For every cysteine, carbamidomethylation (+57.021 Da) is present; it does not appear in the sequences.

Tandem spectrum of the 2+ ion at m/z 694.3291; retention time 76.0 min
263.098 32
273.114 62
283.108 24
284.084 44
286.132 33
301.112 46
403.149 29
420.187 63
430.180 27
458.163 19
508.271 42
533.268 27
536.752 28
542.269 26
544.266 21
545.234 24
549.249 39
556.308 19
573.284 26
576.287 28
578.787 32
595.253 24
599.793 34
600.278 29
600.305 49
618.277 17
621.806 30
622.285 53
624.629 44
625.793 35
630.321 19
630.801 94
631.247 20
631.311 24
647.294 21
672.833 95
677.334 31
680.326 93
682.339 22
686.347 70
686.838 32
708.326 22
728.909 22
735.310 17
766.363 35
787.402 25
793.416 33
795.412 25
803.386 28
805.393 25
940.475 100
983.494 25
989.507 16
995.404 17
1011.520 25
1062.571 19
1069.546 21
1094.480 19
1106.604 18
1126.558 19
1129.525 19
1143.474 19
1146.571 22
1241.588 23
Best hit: FDGGAFLGDFDVK [99%]
Mods: none; Formula: C65H90N14O20; Precursor mass error: -1.4 ppm; Bonds covered: 6 of 12; Residues the ladder does not order: F1-D2, G8-D9, F10-K13
Assigned peaks: [(263.098, "b2"), (430.180, "b5-H2O"), (508.271, "y4"), (595.253, "b6"), (680.326, "y6"), (708.326, "b7"), (793.416, "y7"), (940.475, "y8"), (1011.520, "y9")]

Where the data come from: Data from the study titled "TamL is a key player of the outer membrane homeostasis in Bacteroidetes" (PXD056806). This sample is of Flavobacterium johnsoniae origin. Recorded for this sample: medium: CYE medium. Proteins were digested with trypsin. The mass spectrometer used for acquisition was timsTOF Pro.